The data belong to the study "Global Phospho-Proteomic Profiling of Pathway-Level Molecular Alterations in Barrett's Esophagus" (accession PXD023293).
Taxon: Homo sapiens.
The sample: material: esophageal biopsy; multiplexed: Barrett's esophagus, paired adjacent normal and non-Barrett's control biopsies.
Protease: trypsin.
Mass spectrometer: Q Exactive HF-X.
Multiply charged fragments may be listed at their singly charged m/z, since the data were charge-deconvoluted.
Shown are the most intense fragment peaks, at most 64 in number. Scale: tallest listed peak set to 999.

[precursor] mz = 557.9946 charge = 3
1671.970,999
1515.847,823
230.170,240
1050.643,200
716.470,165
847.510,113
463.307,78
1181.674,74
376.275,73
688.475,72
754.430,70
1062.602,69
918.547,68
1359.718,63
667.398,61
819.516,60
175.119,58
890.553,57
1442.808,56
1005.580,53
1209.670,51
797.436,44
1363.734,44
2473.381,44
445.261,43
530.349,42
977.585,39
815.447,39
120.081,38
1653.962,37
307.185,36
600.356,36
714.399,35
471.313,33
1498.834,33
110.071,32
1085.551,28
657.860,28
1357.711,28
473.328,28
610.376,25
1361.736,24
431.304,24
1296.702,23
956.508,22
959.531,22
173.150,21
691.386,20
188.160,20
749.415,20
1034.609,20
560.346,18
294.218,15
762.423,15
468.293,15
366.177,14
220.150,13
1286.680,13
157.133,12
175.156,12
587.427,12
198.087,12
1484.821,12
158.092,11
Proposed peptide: (+229.16)-K(+229.16)EMASGFSK(+229.16) (99%)
Mods: a TMT 6/10/11-plex tag on the N-terminus, a TMT 6/10/11-plex tag on K1 and a TMT 6/10/11-plex tag on K9; Elemental formula: C66[13C]12H129N14[15N]3O20S; Theoretical neutral mass: 1670.9634 Da; Explained intensity: 55%; Cleavages seen: 8 of 8; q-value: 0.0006; Stretches of unproven order: none
Peak identities:
120.081: immonium F
230.170: cleaved tag
294.218: b1^2+
376.275: y1
463.307: y2
587.427: b1
610.376: y3
667.398: y4
688.475: a2
716.470: b2
754.430: y5
819.516: a3
847.510: b3
890.553: a4
918.547: b4
956.508: y7
977.585: a5
1005.580: b5
1034.609: a6
1062.602: b6
1085.551: y8
1181.674: a7
1209.670: b7
1296.702: b8
1671.970: parent